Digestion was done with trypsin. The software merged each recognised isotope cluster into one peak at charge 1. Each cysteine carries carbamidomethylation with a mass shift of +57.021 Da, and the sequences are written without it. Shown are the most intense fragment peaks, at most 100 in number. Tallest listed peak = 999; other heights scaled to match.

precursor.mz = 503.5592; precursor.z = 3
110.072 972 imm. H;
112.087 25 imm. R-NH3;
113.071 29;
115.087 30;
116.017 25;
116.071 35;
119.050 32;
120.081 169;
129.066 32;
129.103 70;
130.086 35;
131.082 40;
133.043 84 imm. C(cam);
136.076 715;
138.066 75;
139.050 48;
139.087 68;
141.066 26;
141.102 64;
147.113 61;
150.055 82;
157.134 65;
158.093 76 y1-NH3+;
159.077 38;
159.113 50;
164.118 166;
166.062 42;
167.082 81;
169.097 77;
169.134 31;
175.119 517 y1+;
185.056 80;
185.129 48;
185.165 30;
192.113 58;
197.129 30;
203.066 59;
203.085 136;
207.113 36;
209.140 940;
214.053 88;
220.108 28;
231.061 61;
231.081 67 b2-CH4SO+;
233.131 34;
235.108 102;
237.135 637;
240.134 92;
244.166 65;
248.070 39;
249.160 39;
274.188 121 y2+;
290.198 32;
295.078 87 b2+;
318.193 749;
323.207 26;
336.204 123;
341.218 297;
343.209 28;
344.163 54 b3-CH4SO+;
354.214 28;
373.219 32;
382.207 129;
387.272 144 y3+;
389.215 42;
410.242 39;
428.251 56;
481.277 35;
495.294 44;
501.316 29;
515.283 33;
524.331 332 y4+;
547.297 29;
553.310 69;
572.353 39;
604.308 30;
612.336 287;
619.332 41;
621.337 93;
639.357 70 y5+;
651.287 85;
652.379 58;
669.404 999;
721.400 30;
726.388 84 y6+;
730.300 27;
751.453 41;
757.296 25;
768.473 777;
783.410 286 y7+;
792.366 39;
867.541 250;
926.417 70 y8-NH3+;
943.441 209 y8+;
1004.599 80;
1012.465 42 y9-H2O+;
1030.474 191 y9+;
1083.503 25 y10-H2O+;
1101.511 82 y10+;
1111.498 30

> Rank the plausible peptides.
M[+15.9949]M[+15.9949]LASCGSDHLVR, high, 99%

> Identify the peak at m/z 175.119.
The signal at m/z 175.119 is annotated y1+: the last residue (R), charge 1+.

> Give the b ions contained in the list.
b2.

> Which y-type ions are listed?
y1, y2, y3, y4, y5, y6, y7, y8, y9 and y10.

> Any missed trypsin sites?
Zero missed sites.